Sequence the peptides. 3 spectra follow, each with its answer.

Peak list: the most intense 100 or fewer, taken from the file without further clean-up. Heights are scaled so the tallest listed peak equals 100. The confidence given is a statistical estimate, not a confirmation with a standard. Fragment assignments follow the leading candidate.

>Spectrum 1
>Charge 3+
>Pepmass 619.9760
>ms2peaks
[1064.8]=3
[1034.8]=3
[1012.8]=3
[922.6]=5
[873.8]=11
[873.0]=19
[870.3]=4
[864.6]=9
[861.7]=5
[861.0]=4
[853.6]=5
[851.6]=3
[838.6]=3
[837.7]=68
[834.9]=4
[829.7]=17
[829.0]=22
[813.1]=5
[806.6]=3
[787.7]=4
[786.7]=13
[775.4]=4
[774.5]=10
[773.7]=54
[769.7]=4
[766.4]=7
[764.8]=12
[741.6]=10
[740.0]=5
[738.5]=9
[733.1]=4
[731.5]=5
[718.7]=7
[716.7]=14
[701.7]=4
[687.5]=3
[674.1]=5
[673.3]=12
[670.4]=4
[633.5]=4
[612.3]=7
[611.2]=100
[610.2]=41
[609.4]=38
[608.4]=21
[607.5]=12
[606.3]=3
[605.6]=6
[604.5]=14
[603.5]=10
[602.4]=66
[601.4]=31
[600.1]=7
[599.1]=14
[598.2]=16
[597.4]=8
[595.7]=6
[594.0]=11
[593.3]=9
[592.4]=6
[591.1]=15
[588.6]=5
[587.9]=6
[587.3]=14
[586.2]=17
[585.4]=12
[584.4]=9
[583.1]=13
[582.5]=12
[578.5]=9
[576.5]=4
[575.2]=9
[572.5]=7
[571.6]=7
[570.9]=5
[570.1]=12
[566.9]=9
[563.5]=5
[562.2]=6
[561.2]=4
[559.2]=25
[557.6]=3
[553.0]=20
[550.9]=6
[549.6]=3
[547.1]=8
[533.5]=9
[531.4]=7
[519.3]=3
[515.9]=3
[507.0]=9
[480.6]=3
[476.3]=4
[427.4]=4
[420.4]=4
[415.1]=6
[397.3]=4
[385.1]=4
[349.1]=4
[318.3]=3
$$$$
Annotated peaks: y11++ (559.2); y14++ +SIN (716.7); y15++ +N (773.7); y16++ +Q (837.7); y17++ +A (873.0); y17+++ (582.5); b4+ (427.4); b6-NH3+ (610.2); b6-H2O+ or y6-NH3+ (609.4)
Top candidate: IAQNSINSAM[Oxidation]EGIHATGK
Confidence in the match: 90%
Other possibilities: none
Modified residues: oxidation on M10; Molecular formula: C76H128N24O28S; Matched intensity: 24%

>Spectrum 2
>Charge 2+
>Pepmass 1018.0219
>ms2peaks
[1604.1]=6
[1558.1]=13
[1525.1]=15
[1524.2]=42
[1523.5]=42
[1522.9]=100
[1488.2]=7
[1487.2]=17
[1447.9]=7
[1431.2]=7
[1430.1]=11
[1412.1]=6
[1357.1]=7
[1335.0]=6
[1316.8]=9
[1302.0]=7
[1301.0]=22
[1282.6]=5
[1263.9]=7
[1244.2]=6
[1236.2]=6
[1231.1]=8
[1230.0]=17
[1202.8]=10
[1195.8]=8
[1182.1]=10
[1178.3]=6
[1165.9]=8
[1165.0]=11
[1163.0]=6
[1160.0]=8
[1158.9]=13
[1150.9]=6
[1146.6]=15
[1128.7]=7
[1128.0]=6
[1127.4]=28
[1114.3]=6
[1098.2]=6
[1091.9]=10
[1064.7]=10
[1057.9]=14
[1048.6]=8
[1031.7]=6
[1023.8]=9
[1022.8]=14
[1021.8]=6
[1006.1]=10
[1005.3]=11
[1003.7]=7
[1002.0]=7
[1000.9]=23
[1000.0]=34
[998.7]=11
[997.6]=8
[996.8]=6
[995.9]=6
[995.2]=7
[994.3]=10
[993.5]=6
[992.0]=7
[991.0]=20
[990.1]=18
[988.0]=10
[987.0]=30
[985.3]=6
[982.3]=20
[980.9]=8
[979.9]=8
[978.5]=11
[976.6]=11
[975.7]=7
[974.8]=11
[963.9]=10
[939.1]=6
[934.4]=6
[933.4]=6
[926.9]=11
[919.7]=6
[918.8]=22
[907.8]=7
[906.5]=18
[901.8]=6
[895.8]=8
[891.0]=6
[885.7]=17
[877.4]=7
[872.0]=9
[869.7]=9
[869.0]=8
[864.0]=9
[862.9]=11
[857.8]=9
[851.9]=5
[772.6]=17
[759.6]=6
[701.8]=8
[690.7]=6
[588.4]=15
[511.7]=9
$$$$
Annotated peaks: y7+ (701.8); y8+ +A (772.6); y9+ +L (885.7); y10+ +T (987.0); y11+ +A (1057.9); y12+ +T (1158.9); y13+ +A (1230.0); y14+ +A (1301.0); y15+ +E (1430.1); y17+ +AG (1558.1); b11+ (978.5); b13+ +AT (1150.9); b14+ +L (1263.9); b15+ +A (1335.0); b16+ +L (1447.9); b18+ +GV (1604.1); y15-H2O+ (1412.1); b12-H2O+ (1031.7); b15-H2O+ (1316.8); y6+ or b7-H2O+ (588.4); y10+ 13C (988.0); y12+ 13C (1160.0); y13+ 13C (1231.1); y14+ 13C (1302.0); y15+ 13C (1431.2)
Top candidate: YEGGAAGEAATATLALGVGDLK
Confidence in the match: 99%
Other possibilities: none
Modified residues: none; Molecular formula: C88H143N23O32; Matched intensity: 24%

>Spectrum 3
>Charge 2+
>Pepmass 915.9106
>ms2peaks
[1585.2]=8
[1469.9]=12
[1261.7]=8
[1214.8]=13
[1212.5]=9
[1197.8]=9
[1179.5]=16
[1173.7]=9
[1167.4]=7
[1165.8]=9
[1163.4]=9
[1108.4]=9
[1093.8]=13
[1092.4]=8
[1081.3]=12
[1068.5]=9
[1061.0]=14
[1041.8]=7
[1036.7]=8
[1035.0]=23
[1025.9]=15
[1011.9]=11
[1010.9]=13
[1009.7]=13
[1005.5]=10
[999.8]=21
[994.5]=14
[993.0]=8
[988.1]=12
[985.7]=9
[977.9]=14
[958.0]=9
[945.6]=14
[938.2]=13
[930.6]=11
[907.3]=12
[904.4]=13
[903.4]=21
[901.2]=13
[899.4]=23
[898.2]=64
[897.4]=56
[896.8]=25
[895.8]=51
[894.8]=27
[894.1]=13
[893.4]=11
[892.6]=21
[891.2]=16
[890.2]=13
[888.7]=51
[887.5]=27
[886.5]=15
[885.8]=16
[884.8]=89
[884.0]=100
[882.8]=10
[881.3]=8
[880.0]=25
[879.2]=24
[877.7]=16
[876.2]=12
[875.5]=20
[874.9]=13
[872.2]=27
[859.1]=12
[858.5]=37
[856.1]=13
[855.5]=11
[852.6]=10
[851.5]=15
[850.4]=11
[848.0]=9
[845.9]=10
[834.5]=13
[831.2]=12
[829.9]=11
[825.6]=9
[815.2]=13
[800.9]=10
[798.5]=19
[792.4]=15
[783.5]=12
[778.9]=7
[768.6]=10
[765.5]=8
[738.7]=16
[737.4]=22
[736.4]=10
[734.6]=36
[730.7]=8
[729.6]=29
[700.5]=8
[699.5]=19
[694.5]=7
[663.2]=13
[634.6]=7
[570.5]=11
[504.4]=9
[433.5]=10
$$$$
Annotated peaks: y6+ (699.5); y7+ +V (798.5); y13++ (736.4); y14++ +E (800.9); y15++ +D (858.5); b11+ (1261.7); y5+ or y10-H2O++ (570.5); y6+ 13C (700.5)
Top candidate: DDEEQGM[Oxidation]VLVEHANTK
Confidence in the match: 90%
Other possibilities: none
Modified residues: oxidation on M7; Molecular formula: C74H119N21O31S; Matched intensity: 7%

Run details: The material is from Selaginella moellendorffii. The sample was digested using trypsin. The peptides were measured on Orbitrap Fusion Lumos. Low-resolution MS/MS; allow 0.5 m/z on fragment masses.